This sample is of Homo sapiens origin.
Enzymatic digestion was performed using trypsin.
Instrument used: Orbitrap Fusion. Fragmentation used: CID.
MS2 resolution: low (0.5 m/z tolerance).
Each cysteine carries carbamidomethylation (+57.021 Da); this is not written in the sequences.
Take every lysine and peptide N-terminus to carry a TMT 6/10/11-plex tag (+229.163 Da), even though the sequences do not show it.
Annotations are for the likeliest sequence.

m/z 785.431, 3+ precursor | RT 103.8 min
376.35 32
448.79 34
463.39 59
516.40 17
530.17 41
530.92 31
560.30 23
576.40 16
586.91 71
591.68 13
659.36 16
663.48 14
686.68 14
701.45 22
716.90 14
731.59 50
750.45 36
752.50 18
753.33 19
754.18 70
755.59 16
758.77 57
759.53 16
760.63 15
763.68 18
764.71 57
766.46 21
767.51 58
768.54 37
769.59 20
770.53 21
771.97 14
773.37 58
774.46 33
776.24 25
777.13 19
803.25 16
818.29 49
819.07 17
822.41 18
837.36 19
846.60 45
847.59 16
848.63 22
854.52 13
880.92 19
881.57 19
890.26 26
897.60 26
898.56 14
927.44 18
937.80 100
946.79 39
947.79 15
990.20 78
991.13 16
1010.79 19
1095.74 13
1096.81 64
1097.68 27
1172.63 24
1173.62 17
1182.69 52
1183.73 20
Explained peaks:
376.35 → y1
463.39 → y2
576.40 → y3
663.48 → y4
750.45 → y5
1182.69 → y9
927.44 → y15²⁺
448.79 → b7²⁺
1172.63 → b9
586.91 → b9²⁺
716.90 → b11²⁺
767.51 → b12²⁺
803.25 → b13²⁺
846.60 → b14²⁺
890.26 → b15²⁺
946.79 → b16²⁺
990.20 → b17²⁺
1173.62 → b9 13C
1183.73 → y9 13C
Peptide matches: {"QGSHSVAYLPYTASSLSK": "99%"}
Modifications: only the fixed ones | Theoretical neutral mass: 2353.2684 Da | Matched intensity: 35% | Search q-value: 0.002 | Organism: Homo sapiens